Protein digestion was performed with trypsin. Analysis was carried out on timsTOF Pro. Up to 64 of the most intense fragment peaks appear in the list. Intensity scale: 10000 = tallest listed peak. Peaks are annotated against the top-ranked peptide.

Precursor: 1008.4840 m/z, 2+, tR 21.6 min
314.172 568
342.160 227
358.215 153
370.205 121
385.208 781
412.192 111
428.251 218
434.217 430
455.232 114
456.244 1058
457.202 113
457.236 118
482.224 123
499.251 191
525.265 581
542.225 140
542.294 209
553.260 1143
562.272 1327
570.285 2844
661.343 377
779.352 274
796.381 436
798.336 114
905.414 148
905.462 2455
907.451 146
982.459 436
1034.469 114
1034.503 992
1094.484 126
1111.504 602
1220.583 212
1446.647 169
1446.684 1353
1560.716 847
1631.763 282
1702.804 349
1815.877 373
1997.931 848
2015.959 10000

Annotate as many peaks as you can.
y3 +MQR 434.217, y4 +Q 562.272, y5 +V 661.343, y7 +PF 905.462, y8 +E 1034.503, y9 +W 1220.583, y11 +PE 1446.684, y12 +N 1560.716, y13 +A 1631.763, y14 +A 1702.804, y15 +L 1815.877, b3 +AEL 314.172, b4 +A 385.208, b5 +A 456.244, b6 +N 570.285, b8 +PE 796.381, b9 +W 982.459, b10 +E 1111.504, b6-NH3 553.260, b8-NH3 779.352, b10-NH3 1094.484, a5 428.251, a6 542.294, precursor 2015.959, internal LAAN 370.205, internal PEWE 542.225

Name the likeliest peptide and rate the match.
AELAANPEWEPFVQMQR (prob. 0.99)

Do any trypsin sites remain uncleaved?
Count: 0.

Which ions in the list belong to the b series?
b3, b4, b5, b6, b8, b9 and b10.